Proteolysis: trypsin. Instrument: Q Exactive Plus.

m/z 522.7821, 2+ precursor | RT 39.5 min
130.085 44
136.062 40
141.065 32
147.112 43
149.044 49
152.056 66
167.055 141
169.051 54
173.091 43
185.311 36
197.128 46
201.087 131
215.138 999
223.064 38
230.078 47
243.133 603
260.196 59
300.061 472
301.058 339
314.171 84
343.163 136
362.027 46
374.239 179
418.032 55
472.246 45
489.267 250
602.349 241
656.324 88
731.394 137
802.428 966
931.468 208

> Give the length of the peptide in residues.
9 residues long.

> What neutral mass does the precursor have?
1043.550 Da = 2 × (m/z − 1.00728).

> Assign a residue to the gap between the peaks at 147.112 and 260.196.
gap=113.084; residue=leucine or isoleucine (L/I); residue mass=113.084

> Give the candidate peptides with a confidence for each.
1. LQ[+0.9840]AEIDNIK - very high, 99%

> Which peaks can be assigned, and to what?
y1-NH3 = 130.085; y1 = 147.112; int Q[+0.9840]A-CO = 173.091; int Q[+0.9840]A = 201.087; a2 = 215.138; int DN = 230.078; b2 = 243.133; y2 = 260.196; b3 = 314.171; int IDN = 343.163; y3 = 374.239; y4 = 489.267; y5 = 602.349; y6 = 731.394; y7 = 802.428; y8 = 931.468

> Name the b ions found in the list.
b2 and b3.

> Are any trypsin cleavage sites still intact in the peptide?
Count: 0.

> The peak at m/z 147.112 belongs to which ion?
m/z 147.112, ion y1, the last residue (K), charge 1+.